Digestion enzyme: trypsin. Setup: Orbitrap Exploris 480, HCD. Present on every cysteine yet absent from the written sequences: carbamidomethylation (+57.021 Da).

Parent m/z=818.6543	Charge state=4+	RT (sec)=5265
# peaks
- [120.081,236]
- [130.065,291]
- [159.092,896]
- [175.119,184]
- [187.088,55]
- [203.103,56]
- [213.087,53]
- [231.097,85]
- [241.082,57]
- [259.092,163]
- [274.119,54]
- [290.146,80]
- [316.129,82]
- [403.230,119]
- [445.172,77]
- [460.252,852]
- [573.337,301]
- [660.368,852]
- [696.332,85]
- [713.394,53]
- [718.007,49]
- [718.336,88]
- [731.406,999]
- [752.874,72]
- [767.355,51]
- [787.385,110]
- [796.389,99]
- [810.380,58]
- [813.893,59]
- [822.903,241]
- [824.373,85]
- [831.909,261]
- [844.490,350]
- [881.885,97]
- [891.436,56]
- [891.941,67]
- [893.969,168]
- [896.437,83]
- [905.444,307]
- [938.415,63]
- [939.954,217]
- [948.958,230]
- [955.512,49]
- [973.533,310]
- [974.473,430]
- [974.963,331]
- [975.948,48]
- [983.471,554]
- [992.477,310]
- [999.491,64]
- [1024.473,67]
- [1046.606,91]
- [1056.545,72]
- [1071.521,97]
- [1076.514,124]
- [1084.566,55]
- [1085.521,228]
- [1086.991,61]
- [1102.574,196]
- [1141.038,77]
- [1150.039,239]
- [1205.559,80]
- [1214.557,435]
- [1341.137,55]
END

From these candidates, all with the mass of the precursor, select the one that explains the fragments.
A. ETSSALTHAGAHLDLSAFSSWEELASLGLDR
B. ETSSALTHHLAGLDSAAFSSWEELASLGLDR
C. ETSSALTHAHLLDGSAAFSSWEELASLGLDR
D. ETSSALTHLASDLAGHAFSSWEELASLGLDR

A

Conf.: 99%
Annotated peaks: 120.081 = Imm-F, 159.092 = Imm-W, 175.119 = y1, 203.103 = a2, 213.087 = b2-H2O, 231.097 = b2, 241.082 = internal EE-H2O, 259.092 = internal EE, 274.119 = internal SW, 290.146 = y2, 316.129 = internal WE, 403.230 = y3, 445.172 = internal WEE, 460.252 = y4, 573.337 = y5, 660.368 = y6, 696.332 = b14^2, 713.394 = y7-H2O, 731.406 = y7, 752.874 = b15^2, 787.385 = b16-H2O^2, 796.389 = b16^2, 822.903 = b17-H2O^2, 831.909 = b17^2, 844.490 = y8, 896.437 = b18-H2O^2, 905.444 = b18^2, 939.954 = b19-H2O^2, 948.958 = b19^2, 973.533 = y9, 983.471 = b20-H2O^2, 992.477 = b20^2, 1076.514 = b21-H2O^2, 1084.566 = y10-H2O, 1085.521 = b21^2, 1102.574 = y10, 1141.038 = b22-H2O^2, 1150.039 = b22^2, 1205.559 = b23-H2O^2, 1214.557 = b23^2, 1341.137 = b26-H2O^2